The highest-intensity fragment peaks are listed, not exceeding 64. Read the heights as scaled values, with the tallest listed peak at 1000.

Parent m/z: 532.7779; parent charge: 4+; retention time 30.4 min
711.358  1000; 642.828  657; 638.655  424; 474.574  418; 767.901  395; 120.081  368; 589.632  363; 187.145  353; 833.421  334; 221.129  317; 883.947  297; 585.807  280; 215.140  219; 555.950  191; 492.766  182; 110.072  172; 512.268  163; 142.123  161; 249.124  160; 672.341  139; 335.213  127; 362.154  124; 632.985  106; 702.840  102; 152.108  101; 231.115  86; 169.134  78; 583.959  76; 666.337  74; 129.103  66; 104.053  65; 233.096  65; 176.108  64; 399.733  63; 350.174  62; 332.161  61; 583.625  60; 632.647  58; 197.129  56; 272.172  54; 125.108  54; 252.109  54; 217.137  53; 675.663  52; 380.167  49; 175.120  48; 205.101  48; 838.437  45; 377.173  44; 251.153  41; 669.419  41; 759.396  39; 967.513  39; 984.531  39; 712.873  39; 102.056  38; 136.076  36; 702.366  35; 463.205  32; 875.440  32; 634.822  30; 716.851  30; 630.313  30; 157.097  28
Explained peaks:
- y1 +R, 175.12
- y2 +P, 272.17
- y6, 669.42
- y6^2, 335.21
- y7^2 +E, 399.73
- y9 +GE, 984.53
- y9^2, 492.77
- y10^2 +W, 585.81
- y11^2 +N, 642.83
- y12^2 +H, 711.36
- y12^3, 474.57
- y13^2 +I, 767.90
- y13^3, 512.27
- y14^2 +M, 833.42
- y14^3, 555.95
- y15^2 +T, 883.95
- y15^3, 589.63
- y16^3 +F, 638.66
- y17^3 +T, 672.34
- b2 +LT, 215.14
- y12-NH3^2, 702.84
- b2-H2O, 197.13
- a2, 187.15
- internal TM-CO, 205.10
- internal TF-CO, 221.13
- internal TF-H2O, 231.12
- internal TM, 233.10
- internal TF, 249.12
- internal IH, 251.15
- internal HN, 252.11
- internal TFT-H2O, 332.16
- internal TFT, 350.17
- internal FTM-H2O, 362.15
- internal FTM, 380.17
- E immonium, 102.06
- M immonium, 104.05
- H immonium, 110.07
- F immonium, 120.08
ID: LTFTMIHNWGEEAAVRPR (prob. 99%)
Formula: C95H146N28O26S | Error: +6.6 ppm | Cleavages seen: 13 of 17 | From protein: SUF system FeS cluster assembly SufBD core domain-containing protein (DVU_1021, Q72DA8) | Residues: 182-199 | Protein's organism: Nitratidesulfovibrio vulgaris | Measured neutral mass: 2127.082 Da

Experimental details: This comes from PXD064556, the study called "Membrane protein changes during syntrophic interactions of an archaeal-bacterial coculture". Species listed for the study: Nitratidesulfovibrio vulgaris str. Hildenborough and Methanococcus maripaludis S2. Sample details: material: whole cells; medium: CCMA medium, anaerobic, 37 °C; time: stationary phase. Protease for the digest: trypsin. Fragment spectra were generated by HCD and measured on Orbitrap Exploris 480.